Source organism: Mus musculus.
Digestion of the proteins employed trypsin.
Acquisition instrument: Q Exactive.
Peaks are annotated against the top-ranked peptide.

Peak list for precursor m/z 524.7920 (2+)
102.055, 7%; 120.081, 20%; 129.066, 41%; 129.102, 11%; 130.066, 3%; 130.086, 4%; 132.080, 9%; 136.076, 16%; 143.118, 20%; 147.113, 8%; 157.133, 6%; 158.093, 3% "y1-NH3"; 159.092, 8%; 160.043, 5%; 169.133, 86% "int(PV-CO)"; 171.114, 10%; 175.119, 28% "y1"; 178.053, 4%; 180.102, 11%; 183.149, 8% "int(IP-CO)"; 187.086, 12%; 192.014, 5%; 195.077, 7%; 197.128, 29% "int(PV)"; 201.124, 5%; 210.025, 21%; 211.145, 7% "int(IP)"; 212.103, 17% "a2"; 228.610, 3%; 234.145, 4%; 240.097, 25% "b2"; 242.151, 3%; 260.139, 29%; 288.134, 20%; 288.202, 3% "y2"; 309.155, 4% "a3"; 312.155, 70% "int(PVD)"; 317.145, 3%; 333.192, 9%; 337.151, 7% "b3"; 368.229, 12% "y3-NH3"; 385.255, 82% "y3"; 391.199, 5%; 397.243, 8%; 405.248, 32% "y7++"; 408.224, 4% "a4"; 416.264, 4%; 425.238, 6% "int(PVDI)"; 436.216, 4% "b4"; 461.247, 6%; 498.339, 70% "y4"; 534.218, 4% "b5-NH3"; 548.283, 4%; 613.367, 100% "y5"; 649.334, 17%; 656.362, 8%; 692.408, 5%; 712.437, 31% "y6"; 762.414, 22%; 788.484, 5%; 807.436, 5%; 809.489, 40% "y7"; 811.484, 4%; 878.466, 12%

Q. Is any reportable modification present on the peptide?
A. Yes, this peptide has cyclisation to pyroglutamate on the N-terminus.

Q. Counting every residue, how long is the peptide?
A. 9 residues.

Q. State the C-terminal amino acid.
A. Residue: arginine (R).

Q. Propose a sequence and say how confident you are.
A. [Gln->pyro-Glu]-QQPVDIPLR (confidence 99%)

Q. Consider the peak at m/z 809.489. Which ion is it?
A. Ion: y7. m/z: 809.489. Corresponds to the last 7 residues (PVDIPLR), charge 1+.

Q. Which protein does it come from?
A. Insulin-like growth factor 2 mRNA-binding protein 1 (Igf2bp1, O88477), residues 191 to 199.

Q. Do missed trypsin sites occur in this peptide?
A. Count: 0.